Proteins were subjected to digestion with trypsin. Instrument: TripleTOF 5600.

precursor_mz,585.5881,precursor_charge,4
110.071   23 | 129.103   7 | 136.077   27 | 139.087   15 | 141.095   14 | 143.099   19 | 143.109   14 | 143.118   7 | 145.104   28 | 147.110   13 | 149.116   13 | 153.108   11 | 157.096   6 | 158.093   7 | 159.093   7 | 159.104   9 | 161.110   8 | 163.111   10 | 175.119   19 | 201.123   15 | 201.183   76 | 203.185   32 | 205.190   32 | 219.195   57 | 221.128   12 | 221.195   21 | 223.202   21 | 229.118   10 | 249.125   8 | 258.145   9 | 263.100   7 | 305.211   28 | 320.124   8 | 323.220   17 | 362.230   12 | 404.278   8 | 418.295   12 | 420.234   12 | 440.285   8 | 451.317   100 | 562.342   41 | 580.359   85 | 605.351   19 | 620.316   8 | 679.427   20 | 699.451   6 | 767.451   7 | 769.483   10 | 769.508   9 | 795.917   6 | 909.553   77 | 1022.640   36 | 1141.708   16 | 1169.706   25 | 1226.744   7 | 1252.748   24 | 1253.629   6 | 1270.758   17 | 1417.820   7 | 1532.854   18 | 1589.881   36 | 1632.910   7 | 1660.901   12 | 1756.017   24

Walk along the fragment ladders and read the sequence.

With a charge of 4+, the precursor at m/z 585.5881 amounts to 2338.323 Da as a neutral molecule.

y series (read from the C-terminus; start 19.018, water plus a proton):
y1 451.317: +432.299 = K(+304.21)
y2 580.359: +129.042 = E
y3 679.427: +99.068 = V
From the last y ion to the intact peptide (MH+): 1659.90 = an unresolved gap

b ladder, starting at 1.007 for a proton, read from the N-terminus:
b1 362.230: +361.223 = G with the terminal +304.21
b3 909.553: +547.323 = maybe D + K(+304.21); order not shown
b4 1022.640: +113.087 = L/I
b5 1169.706: +147.066 = F
b6 1270.758: +101.052 = T
b7 1417.820: +147.062 = F
b8 1532.854: +115.034 = D
b9 1589.881: +57.027 = G
b10 1660.901: +71.020 = A
From the last b ion to the whole peptide (MH+ - H2O): 660.42 = an unresolved gap

Result: (+304.21)-G[gap 547.323]LFTFDGAVEK(+304.21), incomplete where a mass is shown. Any L could be I.

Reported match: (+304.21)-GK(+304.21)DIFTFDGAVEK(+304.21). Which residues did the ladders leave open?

- K(+304.21)D: calculated 547.327, observed 547.323
The whole peptide comes to 2338.330 Da, against 2338.323 measured.

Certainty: very high, 99%
Fragment matches:
- 305.21: cleaved tag
- 320.12: internal FDG
- 362.23: b1
- 451.32: y1
- 562.34: y2-H2O
- 580.36: y2
- 679.43: y3
- 909.55: b3
- 1022.64: b4
- 1141.71: a5
- 1169.71: b5
- 1252.75: b6-H2O
- 1270.76: b6
- 1417.82: b7
- 1532.85: b8
- 1589.88: b9
- 1632.91: a10
- 1660.90: b10